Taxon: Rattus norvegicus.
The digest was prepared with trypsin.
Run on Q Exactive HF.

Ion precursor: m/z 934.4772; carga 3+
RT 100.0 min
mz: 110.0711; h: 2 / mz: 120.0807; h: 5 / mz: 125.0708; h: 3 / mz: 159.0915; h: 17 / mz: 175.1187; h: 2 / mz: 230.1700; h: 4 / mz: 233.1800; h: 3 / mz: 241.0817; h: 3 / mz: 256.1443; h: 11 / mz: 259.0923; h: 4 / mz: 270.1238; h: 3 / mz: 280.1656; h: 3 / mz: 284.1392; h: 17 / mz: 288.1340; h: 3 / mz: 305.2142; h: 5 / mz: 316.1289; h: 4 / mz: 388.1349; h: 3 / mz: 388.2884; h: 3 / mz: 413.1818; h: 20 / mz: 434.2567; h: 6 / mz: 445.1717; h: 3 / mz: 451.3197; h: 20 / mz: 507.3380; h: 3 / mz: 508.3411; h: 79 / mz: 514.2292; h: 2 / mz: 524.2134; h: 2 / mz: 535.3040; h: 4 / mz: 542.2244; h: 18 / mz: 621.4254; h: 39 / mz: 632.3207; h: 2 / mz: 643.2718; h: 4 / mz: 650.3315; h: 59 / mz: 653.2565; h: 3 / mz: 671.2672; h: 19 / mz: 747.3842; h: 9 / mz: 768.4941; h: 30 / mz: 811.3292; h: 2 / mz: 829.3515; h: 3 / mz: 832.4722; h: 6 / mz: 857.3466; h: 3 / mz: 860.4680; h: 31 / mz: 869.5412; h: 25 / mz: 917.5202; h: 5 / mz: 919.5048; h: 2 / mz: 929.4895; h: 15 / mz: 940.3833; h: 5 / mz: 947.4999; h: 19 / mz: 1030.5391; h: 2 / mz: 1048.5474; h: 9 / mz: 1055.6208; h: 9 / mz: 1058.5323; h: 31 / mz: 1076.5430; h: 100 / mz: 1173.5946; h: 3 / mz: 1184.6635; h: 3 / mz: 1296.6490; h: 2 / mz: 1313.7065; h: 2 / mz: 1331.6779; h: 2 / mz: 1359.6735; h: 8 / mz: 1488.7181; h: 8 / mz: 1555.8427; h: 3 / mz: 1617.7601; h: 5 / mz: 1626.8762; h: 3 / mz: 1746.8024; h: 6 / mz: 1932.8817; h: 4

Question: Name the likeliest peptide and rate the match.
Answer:
1. [+304.2071]-ETDPLSEPWEEEWTFLGK[+304.2071]	0.99

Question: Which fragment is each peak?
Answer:
immonium F 120.0807
immonium W 159.0915
EE-18 internal 241.0817
PW-28 internal 256.1443
EE internal 259.0923
WT-18 internal 270.1238
PW internal 284.1392
WT internal 288.1340
intact tag 305.2142
WE internal 316.1289
EEE internal 388.1349
EPW internal 413.1818
b1 434.2567
WEE internal 445.1717
y1 451.3197
y2 508.3411
b2 535.3040
EPWE internal 542.2244
y3 621.4254
b3-18 632.3207
b3 650.3315
PWEEE internal 671.2672
b4 747.3842
y4 768.4941
a5 832.4722
PWEEEW internal 857.3466
b5 860.4680
y5 869.5412
a6 919.5048
b6-18 929.4895
b6 947.4999
a7 1048.5474
y6 1055.6208
b7-18 1058.5323
b7 1076.5430
b8 1173.5946
y7 1184.6635
y8 1313.7065
a9 1331.6779
b9 1359.6735
b10 1488.7181
b11 1617.7601
b12 1746.8024
b13 1932.8817

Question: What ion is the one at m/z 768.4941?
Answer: The peak at m/z 768.4941 belongs to y4, i.e. the last 4 residues (FLGK), charge 1+.

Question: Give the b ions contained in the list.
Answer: b1, b2, b3, b4, b5, b6, b7, b8, b9, b10, b11, b12 and b13.